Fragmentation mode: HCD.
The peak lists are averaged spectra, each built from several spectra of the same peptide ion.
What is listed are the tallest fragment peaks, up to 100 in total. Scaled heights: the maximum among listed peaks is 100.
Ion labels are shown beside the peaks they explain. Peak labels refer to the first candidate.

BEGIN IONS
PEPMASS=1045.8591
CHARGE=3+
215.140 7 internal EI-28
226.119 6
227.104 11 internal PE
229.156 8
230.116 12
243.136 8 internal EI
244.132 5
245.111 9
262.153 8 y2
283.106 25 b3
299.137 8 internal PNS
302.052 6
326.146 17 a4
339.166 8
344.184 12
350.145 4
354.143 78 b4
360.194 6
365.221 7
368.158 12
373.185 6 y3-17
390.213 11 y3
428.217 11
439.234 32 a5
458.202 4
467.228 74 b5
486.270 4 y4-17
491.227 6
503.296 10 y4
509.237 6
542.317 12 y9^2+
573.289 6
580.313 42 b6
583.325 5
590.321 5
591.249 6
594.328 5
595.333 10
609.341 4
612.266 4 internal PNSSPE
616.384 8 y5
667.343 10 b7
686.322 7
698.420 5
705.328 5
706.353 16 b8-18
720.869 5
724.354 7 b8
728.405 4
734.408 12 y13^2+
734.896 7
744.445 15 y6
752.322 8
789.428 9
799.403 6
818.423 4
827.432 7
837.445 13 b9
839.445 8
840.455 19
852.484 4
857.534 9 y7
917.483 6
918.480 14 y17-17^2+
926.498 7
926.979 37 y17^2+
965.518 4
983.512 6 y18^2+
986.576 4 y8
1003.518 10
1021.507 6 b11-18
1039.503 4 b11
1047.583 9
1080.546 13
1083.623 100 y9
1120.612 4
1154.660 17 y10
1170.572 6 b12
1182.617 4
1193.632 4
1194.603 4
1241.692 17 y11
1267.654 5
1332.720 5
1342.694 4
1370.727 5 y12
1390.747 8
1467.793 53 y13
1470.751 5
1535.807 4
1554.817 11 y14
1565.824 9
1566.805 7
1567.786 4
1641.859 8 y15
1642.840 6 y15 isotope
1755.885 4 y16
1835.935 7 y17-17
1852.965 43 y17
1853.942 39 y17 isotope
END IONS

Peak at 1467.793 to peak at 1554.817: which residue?
gap=87.024; residue=serine (S); residue mass=87.032

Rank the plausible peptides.
Q(pyro)GNAILSGLSDMIPNSSPESAPEIQLLQSR
ID confidence: secure
Alternatives: -